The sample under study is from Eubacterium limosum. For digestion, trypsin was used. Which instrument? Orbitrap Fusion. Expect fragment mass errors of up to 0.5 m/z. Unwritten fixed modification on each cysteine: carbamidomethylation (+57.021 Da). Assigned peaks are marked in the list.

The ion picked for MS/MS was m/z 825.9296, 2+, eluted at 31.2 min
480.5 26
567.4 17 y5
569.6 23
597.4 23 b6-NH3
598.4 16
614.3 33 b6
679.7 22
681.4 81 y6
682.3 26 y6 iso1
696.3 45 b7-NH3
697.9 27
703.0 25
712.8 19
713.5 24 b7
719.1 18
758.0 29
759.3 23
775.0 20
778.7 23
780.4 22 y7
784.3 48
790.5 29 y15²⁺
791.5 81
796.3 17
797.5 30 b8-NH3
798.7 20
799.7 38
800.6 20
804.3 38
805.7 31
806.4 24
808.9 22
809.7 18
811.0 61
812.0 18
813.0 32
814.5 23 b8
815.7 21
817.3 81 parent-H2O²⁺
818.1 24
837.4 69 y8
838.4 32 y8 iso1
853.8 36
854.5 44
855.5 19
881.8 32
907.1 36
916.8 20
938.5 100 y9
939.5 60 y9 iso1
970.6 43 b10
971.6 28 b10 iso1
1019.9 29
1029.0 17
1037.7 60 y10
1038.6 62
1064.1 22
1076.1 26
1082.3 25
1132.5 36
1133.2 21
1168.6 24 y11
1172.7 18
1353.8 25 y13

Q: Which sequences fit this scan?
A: ALIANMVTGVNSGFEK
Estimated probability: 0.99
Other contenders: n/a

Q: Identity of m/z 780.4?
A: What appears at m/z 780.4 is y7, namely the last 7 residues (VNSGFEK), charge 1+.

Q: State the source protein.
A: Large ribosomal subunit protein uL6 (rplF, A0AAC9QT28), residues 70 to 85.

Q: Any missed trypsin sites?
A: Count: 0.